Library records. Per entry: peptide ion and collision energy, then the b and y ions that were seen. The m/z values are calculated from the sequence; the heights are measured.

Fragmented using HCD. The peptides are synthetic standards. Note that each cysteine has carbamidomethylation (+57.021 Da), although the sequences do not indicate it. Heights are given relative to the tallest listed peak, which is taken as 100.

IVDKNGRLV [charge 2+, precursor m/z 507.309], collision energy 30
	118.086[9.0%] [y1+]
	213.160[24.0%] [b2+]
	231.170[3.0%] [y2+]
	328.187[8.0%] [b3+]
	343.719[18.0%] [y6++]
	392.227[10.0%] [b7++]
	401.233[62.0%] [y7++]
	444.293[16.0%] [y4+]
	448.769[6.0%] [b8++]
	450.767[60.0%] [y8++]
	558.336[38.0%] [y5+]
	570.325[5.0%] [b5+]
	686.431[24.0%] [y6+]
	783.447[3.0%] [b7+]
	801.458[100.0%] [y7+]
	900.526[12.0%] [y8+]

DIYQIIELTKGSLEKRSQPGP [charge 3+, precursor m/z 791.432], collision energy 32
	116.071[12.0%] [y1+]
	173.092[9.0%] [y2+]
	229.118[68.0%] [b2+]
	270.145[49.0%] [y3+]
	385.219[3.0%] [y7++]
	392.182[31.0%] [b3+]
	449.741[1.0%] [y8++]
	506.283[1.0%] [y9++]
	520.240[32.0%] [b4+]
	549.799[2.0%] [y10++]
	578.309[6.0%] [y11++]
	633.324[12.0%] [b5+]
	641.337[8.0%] [y6+]
	642.357[15.0%] [y12++]
	692.881[19.0%] [y13++]
	746.408[1.0%] [b6+]
	749.423[25.0%] [y14++]
	769.432[13.0%] [y7+]
	813.944[45.0%] [y15++]
	870.486[100.0%] [y16++]
	898.474[8.0%] [y8+]
	927.028[75.0%] [y17++]
	991.057[34.0%] [y18++]
	1011.558[4.0%] [y9+]
	1052.076[3.0%] [b18++]
	1072.589[37.0%] [y19++]
	1098.590[5.0%] [y10+]
	1129.113[1.0%] [b20++]
	1155.612[21.0%] [y11+]
	1283.707[3.0%] [y12+]

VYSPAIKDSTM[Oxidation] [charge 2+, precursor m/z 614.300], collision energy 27
	166.053[17.0%] [y1+]
	263.139[67.0%] [b2+]
	267.101[4.0%] [y2+]
	350.171[37.0%] [b3+]
	391.192[2.0%] [y7++]
	439.718[93.0%] [y8++]
	469.160[2.0%] [y4+]
	483.234[68.0%] [y9++]
	518.261[2.0%] [b5+]
	564.766[3.0%] [y10++]
	597.255[27.0%] [y5+]
	631.345[3.0%] [b6+]
	710.339[24.0%] [y6+]
	781.376[26.0%] [y7+]
	878.429[100.0%] [y8+]
	961.499[1.0%] [b9+]
	965.461[87.0%] [y9+]
	1062.547[3.0%] [b10+]
	1128.524[6.0%] [y10+]

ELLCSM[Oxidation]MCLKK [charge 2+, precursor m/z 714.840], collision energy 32
	147.113[35.0%] [y1+]
	243.134[100.0%] [b2+]
	275.208[26.0%] [y2+]
	356.218[9.0%] [b3+]
	388.292[10.0%] [y3+]
	537.234[31.0%] [y8++]
	548.323[20.0%] [y4+]
	593.776[45.0%] [y9++]
	650.318[12.0%] [y10++]
	679.363[20.0%] [y5+]
	826.398[17.0%] [y6+]
	913.430[66.0%] [y7+]
	1073.461[78.0%] [y8+]
	1186.545[33.0%] [y9+]

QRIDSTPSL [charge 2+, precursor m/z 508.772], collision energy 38
	132.102[28.0%] [y1+]
	219.134[37.0%] [y2+]
	285.167[17.0%] [b2+]
	300.659[2.0%] [b5++]
	316.187[73.0%] [y3+]
	398.251[6.0%] [b3+]
	513.278[80.0%] [b4+]
	600.310[47.0%] [b5+]
	701.358[100.0%] [b6+]
	885.442[13.0%] [b8+]

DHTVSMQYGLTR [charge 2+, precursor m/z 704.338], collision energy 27
	175.119[20.3%] [y1+]
	253.093[100.0%] [b2+]
	276.167[5.1%] [y2+]
	354.141[31.6%] [b3+]
	446.272[8.9%] [y4+]
	453.209[11.4%] [b4+]
	540.241[6.3%] [b5+]
	609.336[5.1%] [y5+]
	646.824[21.5%] [y11++]
	737.394[11.4%] [y6+]
	868.435[13.9%] [y7+]
	955.467[62.0%] [y8+]
	1054.535[40.5%] [y9+]
	1155.583[50.6%] [y10+]

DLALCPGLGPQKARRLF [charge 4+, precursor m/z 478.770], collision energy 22
	166.086[5.0%] [y1+]
	229.118[22.0%] [b2+]
	300.155[7.0%] [b3+]
	447.270[10.0%] [y12+++]
	500.614[37.0%] [y13+++]
	508.312[2.0%] [y8++]
	536.822[8.0%] [y9++]
	538.308[20.0%] [y14+++]
	561.987[100.0%] [y15+++]
	573.270[1.0%] [b5+]
	593.364[3.0%] [y10++]
	621.875[3.0%] [y11++]
	670.401[57.0%] [y12++]
	727.344[1.0%] [b7+]
	750.417[9.0%] [y13++]

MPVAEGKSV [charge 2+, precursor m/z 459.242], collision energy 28
	118.086[4.0%] [y1+]
	205.118[15.0%] [y2+]
	229.101[12.0%] [b2+]
	328.169[23.0%] [b3+]
	333.213[2.0%] [y3+]
	345.195[1.0%] [y7++]
	390.235[13.0%] [y4+]
	393.721[100.0%] [y8++]
	399.206[6.0%] [b4+]
	400.702[2.0%] [b8++]
	519.277[12.0%] [y5+]
	528.249[5.0%] [b5+]
	585.270[2.0%] [b6+]
	590.314[52.0%] [y6+]
	689.383[33.0%] [y7+]
	713.365[8.0%] [b7+]
	786.436[48.0%] [y8+]
	800.397[2.0%] [b8+]